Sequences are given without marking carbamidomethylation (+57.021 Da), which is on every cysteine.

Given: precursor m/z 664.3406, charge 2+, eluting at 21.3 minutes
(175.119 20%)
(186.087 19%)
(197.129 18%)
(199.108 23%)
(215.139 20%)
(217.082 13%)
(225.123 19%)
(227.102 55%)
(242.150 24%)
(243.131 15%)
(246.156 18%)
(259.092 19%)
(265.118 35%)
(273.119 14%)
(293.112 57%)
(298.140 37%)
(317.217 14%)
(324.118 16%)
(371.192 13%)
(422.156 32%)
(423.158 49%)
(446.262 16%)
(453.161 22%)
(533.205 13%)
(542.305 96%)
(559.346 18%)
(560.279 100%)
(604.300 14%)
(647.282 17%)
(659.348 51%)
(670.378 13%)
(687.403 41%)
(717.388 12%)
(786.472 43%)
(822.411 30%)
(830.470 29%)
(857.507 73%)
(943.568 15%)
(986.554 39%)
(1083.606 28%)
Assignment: EDPEAVQIEAVK
Assignment confidence: 99%
Chemical formula: C57H94N14O22 | Calculated monoisotopic mass: 1326.6667 Da | Mass error: -0.0 ppm | Matched intensity: 40% | Cleavages seen: 8 of 11 | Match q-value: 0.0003 | Order taken from the database: E1-D2, A10-K12
Interpreted peaks: 217.082 = a2; 298.140 = internal-PEA; 317.217 = y3; 324.118 = b3-H2O; 371.192 = internal-QIE; 446.262 = y4; 453.161 = b4-H2O; 542.305 = y10^2+; 559.346 = y5; 670.378 = y6-NH3; 687.403 = y6; 786.472 = y7; 857.507 = y8; 986.554 = y9; 1083.606 = y10

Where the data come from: The origin of the sample is Nicotiana benthamiana. Experimental condition: material: leaf; treatment: biotin labelling; extract: streptavidin enrichment of biotinylated proteins. Digestion: trypsin. Data were collected with HCD fragmentation on Q Exactive.